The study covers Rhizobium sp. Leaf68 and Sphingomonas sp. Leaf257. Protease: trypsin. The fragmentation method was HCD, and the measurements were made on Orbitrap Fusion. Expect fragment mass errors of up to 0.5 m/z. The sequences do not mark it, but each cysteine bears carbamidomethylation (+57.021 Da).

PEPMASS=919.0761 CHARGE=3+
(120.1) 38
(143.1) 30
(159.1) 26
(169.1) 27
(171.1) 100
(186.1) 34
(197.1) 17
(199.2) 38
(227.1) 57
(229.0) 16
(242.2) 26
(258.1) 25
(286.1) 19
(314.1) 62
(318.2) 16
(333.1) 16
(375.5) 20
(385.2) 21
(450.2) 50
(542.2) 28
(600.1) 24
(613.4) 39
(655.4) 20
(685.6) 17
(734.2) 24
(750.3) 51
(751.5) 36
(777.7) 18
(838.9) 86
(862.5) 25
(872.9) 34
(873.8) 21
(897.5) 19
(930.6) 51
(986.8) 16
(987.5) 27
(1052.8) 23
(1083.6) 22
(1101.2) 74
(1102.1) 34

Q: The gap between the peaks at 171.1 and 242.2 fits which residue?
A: A difference of 71.1 is observed; it matches alanine (A), residue mass 71.0.

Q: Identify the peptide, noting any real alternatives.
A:
  VAAPESPMIDGWMGDDWFHYGAFR | near certain, 99%

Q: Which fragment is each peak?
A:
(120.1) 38 immonium F
(143.1) 30 a2
(159.1) 26 immonium W
(169.1) 27 unassigned
(171.1) 100 b2
(186.1) 34 unassigned
(197.1) 17 y3^2+
(199.2) 38 unassigned
(227.1) 57 unassigned
(229.0) 16 unassigned
(242.2) 26 b3
(258.1) 25 unassigned
(286.1) 19 unassigned
(314.1) 62 unassigned
(318.2) 16 unassigned
(333.1) 16 unassigned
(375.5) 20 unassigned
(385.2) 21 unassigned
(450.2) 50 y4
(542.2) 28 y8^2+
(600.1) 24 unassigned
(613.4) 39 y5
(655.4) 20 unassigned
(685.6) 17 unassigned
(734.2) 24 unassigned
(750.3) 51 y6
(751.5) 36 unassigned
(777.7) 18 unassigned
(838.9) 86 y21^3+
(862.5) 25 y22^3+
(872.9) 34 y14^2+
(873.8) 21 unassigned
(897.5) 19 y7
(930.6) 51 y15^2+
(986.8) 16 y16^2+
(987.5) 27 unassigned
(1052.8) 23 y17^2+
(1083.6) 22 y8
(1101.2) 74 y18^2+
(1102.1) 34 unassigned

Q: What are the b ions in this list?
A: b2 and b3.

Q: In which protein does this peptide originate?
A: CocE/NonD family hydrolase (N4G62_05395, A0ABU5LNF3, Sphingomonas sanguinis), residues 208 to 231; number of other genes with the same peptide: 3.

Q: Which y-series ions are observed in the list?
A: y3, y4, y5, y6, y7, y8, y14, y15, y16, y17, y18, y21 and y22.

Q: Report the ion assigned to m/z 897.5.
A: The ion y7 gives the peak at m/z 897.5; it corresponds to the last 7 residues (FHYGAFR), charge 1+.